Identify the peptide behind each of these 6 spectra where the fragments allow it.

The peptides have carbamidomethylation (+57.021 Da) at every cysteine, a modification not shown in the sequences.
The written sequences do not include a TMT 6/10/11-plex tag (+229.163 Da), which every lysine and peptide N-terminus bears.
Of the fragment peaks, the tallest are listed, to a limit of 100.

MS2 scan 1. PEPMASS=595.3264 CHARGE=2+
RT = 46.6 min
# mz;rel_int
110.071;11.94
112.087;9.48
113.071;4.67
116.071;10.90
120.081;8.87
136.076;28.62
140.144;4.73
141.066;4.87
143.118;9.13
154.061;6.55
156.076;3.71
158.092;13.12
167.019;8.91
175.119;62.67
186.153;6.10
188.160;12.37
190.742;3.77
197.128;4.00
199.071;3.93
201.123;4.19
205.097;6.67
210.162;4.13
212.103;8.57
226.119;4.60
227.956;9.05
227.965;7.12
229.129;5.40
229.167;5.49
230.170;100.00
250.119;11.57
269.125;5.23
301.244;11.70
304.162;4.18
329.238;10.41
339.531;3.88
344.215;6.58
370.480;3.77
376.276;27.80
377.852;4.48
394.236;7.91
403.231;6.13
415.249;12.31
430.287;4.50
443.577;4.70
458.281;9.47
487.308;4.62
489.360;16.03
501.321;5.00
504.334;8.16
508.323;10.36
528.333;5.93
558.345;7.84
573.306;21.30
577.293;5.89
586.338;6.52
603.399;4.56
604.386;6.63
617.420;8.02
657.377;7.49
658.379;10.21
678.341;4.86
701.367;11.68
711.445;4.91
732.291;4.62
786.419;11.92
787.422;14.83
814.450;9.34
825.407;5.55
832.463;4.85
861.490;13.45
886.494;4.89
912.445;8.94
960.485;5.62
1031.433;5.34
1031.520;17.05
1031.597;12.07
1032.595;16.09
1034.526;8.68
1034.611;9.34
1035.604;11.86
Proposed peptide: NALEEVER with an M+1 precursor - almost certain
Monoisotopic mass: 1187.6349 Da
Explained intensity: 32%
Species: Drosophila melanogaster
Fragment assignments: {"175.119": "y1", "304.162": "y2", "403.231": "y3", "344.215": "b1", "415.249": "b2", "528.333": "b3", "657.377": "b4", "786.419": "b5", "158.092": "y1-17", "112.087": "imm. R-17", "230.170": "tag ion", "658.379": "b4 iso1", "787.422": "b5 iso1"}

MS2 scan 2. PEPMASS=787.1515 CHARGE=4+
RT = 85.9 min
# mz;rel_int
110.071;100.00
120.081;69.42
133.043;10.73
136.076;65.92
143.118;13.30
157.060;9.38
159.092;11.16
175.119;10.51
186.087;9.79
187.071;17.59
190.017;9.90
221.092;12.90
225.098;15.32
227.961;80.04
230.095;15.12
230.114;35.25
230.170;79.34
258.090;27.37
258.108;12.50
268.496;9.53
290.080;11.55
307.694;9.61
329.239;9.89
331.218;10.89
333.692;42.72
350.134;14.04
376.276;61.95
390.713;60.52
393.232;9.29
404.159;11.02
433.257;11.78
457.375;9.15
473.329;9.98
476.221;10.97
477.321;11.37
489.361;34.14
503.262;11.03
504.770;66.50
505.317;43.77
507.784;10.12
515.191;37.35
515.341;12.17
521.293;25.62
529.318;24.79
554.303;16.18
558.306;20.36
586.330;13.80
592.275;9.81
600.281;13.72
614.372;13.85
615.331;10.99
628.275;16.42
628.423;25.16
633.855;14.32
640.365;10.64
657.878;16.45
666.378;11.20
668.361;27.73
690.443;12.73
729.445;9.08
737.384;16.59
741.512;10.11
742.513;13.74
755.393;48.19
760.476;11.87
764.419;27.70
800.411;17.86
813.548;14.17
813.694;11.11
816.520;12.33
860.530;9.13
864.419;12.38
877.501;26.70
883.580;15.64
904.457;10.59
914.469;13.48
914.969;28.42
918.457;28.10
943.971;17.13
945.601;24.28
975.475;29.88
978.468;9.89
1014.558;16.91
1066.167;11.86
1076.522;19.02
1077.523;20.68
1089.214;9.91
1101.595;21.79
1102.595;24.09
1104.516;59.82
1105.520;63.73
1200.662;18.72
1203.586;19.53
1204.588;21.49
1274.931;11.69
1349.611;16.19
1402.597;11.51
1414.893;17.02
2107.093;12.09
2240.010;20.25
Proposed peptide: YQFSYGEVIPCEQLVSHLCDIK with an M+2 precursor - about even or YQFSYGEVIPCEQ[Deamidated]LVSHLCDIK with an M+1 precursor - less likely
A deamidated peptide is hard to tell from a heavier isotope of the unmodified one.
Species: Drosophila melanogaster
Fragment assignments (best match): {"376.276": "y1", "489.361": "y2", "764.419": "y4", "877.501": "y5", "1014.558": "y6", "507.784": "y6^2", "1101.595": "y7", "1200.662": "y8", "914.469": "y13^2", "393.232": "b1", "521.293": "b2", "668.361": "b3", "755.393": "b4", "918.457": "b5", "975.475": "b6", "1104.516": "b7", "1203.586": "b8", "737.384": "b4-18", "640.365": "a3", "1076.522": "a7", "350.134": "int. YGE", "515.191": "int. PCEQ", "628.275": "int. PCEQL", "110.071": "imm. H", "120.081": "imm. F", "133.043": "imm. C(cam)", "136.076": "imm. Y", "230.170": "tag ion", "914.969": "y13^2 iso1", "1077.523": "a7 iso1", "1102.595": "y7 iso1", "1105.520": "b7 iso1", "1204.588": "b8 iso1"}

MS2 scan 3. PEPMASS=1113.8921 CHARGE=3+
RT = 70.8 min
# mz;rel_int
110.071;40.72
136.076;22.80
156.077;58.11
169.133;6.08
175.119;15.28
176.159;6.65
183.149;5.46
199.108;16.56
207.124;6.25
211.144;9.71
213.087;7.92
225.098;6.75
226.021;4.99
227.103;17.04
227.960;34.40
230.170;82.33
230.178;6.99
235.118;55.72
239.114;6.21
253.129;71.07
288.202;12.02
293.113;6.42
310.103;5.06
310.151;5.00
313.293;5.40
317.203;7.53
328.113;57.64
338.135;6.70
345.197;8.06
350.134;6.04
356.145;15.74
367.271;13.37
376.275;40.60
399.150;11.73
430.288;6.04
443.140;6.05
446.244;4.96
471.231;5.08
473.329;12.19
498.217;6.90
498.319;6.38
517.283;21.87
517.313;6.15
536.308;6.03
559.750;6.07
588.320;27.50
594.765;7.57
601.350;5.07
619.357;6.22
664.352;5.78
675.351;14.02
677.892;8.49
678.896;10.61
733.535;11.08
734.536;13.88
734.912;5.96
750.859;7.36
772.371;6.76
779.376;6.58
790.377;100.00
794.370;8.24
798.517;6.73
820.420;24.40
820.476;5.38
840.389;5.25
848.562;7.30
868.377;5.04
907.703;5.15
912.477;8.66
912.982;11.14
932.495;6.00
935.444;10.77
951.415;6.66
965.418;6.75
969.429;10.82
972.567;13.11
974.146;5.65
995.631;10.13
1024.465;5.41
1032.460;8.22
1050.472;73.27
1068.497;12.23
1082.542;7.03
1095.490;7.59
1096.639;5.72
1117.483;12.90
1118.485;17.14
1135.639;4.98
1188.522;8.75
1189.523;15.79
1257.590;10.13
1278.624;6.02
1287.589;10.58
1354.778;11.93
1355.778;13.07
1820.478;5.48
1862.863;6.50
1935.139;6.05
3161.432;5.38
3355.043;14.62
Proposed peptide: DTAASDPDDAVVEPEENPFDFDKK with an M+1 precursor - almost certain
Monoisotopic mass: 3337.6446 Da
Explained intensity: 42%
Species: Drosophila melanogaster
Fragment assignments: {"376.275": "y1", "733.535": "y2", "367.271": "y2^2", "848.562": "y3", "995.631": "y4", "498.319": "y4^2", "1354.778": "y7", "677.892": "y7^2", "734.912": "y8^2", "912.477": "y11^2", "345.197": "b1", "446.244": "b2", "517.283": "b3", "588.320": "b4", "675.351": "b5", "790.377": "b6", "1117.483": "b9", "1188.522": "b10", "1287.589": "b11", "772.371": "b6-18", "317.203": "a1", "328.113": "int. DPD", "338.135": "int. EPE-18", "356.145": "int. EPE", "399.150": "int. PDDA", "443.140": "int. DPDD", "498.217": "int. PDDAV", "230.170": "tag ion", "734.536": "y2 iso1", "912.982": "y11^2 iso1", "1118.485": "b9 iso1", "1189.523": "b10 iso1", "1355.778": "y7 iso1"}

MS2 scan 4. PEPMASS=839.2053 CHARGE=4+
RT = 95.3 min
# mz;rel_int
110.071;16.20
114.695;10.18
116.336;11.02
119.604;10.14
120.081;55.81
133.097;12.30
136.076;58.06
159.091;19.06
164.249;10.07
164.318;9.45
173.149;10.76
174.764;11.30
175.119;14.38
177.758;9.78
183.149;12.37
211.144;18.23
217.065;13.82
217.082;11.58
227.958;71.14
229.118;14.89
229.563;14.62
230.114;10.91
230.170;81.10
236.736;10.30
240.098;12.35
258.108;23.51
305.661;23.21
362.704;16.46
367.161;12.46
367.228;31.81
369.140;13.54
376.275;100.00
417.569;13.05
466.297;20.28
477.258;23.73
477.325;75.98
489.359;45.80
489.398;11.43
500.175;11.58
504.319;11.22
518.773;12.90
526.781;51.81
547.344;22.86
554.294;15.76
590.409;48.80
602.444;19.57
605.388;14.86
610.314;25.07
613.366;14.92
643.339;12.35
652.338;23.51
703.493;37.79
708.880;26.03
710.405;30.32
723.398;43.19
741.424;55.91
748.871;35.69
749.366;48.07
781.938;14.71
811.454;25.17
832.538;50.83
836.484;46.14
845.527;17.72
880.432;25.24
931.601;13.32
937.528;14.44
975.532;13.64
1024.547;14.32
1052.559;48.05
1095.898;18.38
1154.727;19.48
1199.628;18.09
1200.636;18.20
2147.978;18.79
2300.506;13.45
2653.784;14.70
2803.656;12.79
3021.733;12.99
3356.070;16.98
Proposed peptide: HVFQPDATQ[Deamidated]QDVYAAVAQPLVENLLK - about even or HVFQPDATQQ[Deamidated]DVYAAVAQPLVENLLK - about even
Fragment assignments (best match): {"376.275": "y1", "489.359": "y2", "602.444": "y3", "845.527": "y5", "1154.727": "y8", "367.228": "b1", "466.297": "b2", "613.366": "b3", "741.424": "b4", "477.258": "b6^2", "1024.547": "b7", "749.366": "b11^2", "880.432": "b13^2", "362.704": "b4-17^2", "554.294": "b8-18^2", "110.071": "imm. H", "120.081": "imm. F", "136.076": "imm. Y", "230.170": "tag ion"}

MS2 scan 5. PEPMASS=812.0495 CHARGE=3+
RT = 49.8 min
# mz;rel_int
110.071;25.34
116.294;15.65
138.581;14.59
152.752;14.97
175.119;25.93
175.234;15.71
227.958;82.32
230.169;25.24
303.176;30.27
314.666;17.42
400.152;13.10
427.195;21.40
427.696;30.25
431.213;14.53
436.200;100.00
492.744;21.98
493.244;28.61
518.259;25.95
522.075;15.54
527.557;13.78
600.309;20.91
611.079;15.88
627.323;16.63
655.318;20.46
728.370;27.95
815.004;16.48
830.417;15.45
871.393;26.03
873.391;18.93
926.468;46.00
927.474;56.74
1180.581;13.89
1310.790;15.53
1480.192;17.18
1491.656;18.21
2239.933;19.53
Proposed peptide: CQHTDLFCNTPTGAPAEGAR with an M+2 precursor - highly likely
Monoisotopic mass: 2431.1212 Da
Explained intensity: 60%
Fragment assignments: {"175.119": "y1", "303.176": "y3", "600.309": "y6", "728.370": "y8", "926.468": "y10", "518.259": "b2", "655.318": "b3", "871.393": "b5", "436.200": "b5^2", "492.744": "b6^2", "427.195": "b5-18^2", "627.323": "a3", "110.071": "imm. H", "230.169": "tag ion", "427.696": "b5-18^2 iso1", "493.244": "b6^2 iso1", "927.474": "y10 iso1"}

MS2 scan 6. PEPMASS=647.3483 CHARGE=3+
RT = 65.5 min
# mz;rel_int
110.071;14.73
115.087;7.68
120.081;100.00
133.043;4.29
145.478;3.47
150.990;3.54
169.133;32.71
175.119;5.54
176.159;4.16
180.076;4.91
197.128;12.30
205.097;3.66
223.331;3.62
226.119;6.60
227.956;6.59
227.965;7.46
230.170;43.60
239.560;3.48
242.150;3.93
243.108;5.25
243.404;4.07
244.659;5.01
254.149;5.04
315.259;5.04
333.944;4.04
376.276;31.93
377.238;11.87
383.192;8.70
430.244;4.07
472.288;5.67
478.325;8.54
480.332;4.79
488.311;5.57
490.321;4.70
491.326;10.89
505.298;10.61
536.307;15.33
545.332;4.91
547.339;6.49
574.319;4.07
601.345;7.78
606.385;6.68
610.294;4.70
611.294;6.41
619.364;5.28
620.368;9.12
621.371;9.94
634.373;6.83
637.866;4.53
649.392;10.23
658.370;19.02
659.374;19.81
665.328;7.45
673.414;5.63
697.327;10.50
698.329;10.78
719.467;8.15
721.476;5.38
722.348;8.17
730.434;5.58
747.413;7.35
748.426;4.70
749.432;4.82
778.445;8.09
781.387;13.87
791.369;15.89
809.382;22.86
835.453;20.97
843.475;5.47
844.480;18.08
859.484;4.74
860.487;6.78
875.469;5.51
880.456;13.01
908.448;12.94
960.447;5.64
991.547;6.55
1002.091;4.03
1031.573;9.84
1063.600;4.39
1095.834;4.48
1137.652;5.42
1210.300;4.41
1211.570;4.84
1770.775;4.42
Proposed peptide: FAGCGSVPVGELCK with an M+1 precursor - almost certain
Monoisotopic mass: 1938.0109 Da
Explained intensity: 44%
Fragment assignments: {"376.276": "y1", "536.307": "y2", "649.392": "y3", "835.453": "y5", "1031.573": "y7", "377.238": "b1", "505.298": "b3", "665.328": "b4", "722.348": "b5", "809.382": "b6", "908.448": "b7", "791.369": "b6-18", "781.387": "a6", "880.456": "a7", "254.149": "int. PVG", "383.192": "int. PVGE", "120.081": "imm. F", "133.043": "imm. C(cam)", "230.170": "tag ion"}

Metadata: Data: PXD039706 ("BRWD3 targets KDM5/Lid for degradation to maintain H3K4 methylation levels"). Species: Drosophila melanogaster. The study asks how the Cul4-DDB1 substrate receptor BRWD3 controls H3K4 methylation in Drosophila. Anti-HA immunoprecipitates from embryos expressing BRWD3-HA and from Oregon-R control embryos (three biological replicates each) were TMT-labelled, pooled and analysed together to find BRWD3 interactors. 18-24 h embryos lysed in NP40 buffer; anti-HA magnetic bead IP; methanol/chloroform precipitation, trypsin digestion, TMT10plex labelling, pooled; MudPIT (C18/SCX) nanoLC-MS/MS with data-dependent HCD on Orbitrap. Sample conditions: material: embryos; time: 18-24 h after egg laying; extract: anti-HA immunoprecipitation; mixed conditions: BRWD3-HA IP and Oregon-R control IP, 3 replicates each. Cleaved with trypsin. Acquisition details: instrument Orbitrap Fusion, fragmentation HCD.